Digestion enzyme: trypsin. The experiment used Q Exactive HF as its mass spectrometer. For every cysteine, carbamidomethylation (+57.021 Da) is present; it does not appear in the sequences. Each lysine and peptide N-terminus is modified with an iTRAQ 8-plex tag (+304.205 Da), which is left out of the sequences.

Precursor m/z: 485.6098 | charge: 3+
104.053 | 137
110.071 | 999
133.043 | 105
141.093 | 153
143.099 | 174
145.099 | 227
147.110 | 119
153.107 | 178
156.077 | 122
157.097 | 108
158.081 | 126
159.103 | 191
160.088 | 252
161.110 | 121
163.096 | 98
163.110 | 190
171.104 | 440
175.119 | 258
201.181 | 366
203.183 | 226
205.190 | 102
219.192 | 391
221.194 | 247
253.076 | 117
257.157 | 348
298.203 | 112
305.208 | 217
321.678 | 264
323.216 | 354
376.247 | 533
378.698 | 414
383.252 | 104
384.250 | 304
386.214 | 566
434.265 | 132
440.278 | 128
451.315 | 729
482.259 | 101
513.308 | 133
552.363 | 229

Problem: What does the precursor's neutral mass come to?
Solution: 1453.808 Da, the result of (m/z minus 1.00728) times 3.

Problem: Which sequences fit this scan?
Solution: AHENFTK - secure

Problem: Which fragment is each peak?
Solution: 110.071 immonium H, 257.157 b2++, 305.208 intact tag, 321.678 b3++, 376.247 b1, 378.698 b4++, 451.315 y1, 513.308 b2, 552.363 y2